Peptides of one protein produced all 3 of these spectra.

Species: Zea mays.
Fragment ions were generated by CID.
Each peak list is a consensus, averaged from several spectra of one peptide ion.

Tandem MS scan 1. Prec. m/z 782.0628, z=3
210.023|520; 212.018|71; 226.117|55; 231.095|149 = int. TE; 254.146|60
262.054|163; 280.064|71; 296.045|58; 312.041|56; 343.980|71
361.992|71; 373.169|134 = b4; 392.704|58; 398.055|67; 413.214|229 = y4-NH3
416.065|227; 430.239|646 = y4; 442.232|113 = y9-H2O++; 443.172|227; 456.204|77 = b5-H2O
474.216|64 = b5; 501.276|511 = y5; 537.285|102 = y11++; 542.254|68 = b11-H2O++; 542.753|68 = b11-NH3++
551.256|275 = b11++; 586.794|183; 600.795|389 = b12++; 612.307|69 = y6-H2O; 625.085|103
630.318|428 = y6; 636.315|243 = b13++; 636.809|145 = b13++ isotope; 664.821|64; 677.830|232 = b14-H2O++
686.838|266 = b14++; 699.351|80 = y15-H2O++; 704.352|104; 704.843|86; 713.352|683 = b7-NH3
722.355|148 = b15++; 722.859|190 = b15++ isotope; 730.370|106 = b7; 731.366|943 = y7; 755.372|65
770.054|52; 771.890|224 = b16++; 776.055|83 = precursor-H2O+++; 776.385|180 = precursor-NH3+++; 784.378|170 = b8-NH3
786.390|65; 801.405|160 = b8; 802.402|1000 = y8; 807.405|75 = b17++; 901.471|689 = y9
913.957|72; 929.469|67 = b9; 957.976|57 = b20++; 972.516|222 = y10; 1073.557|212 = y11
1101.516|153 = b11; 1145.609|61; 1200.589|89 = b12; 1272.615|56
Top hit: SVDATKQAQDGVATAVATEAPASR - 0.99

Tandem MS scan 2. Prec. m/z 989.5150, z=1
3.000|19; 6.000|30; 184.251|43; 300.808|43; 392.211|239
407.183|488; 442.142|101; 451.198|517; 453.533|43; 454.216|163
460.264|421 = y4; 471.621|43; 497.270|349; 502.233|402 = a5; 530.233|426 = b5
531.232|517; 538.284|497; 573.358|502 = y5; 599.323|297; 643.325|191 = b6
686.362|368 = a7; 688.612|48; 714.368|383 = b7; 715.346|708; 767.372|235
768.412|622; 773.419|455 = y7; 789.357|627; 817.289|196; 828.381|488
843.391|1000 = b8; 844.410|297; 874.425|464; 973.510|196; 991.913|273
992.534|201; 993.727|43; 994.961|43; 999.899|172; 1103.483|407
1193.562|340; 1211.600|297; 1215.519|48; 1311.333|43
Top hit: SEAELLAEK - 0.99

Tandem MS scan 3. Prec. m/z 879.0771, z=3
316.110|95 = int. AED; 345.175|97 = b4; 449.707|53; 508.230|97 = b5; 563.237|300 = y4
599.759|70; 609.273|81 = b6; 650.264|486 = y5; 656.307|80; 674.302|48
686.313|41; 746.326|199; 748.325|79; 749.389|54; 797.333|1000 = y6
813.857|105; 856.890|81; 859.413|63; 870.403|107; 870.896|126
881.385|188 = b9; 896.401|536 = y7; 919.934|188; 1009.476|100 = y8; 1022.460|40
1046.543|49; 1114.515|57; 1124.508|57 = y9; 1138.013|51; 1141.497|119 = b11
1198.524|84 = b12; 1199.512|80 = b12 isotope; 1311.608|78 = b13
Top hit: STGVYTTGNPYGIAEDIVFSMPC(+57.02)R - 0.99

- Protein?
  Malate dehydrogenase [NADP], chloroplastic (P15719).

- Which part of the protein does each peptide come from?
  SVDATKQAQDGVATAVATEAPASR (41-64), STGVYTTGNPYGIAEDIVFSMPCR (349-372), SEAELLAEK (398-406).

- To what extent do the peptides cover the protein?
  The coverage comes to 57 of 432 residues, or 13%.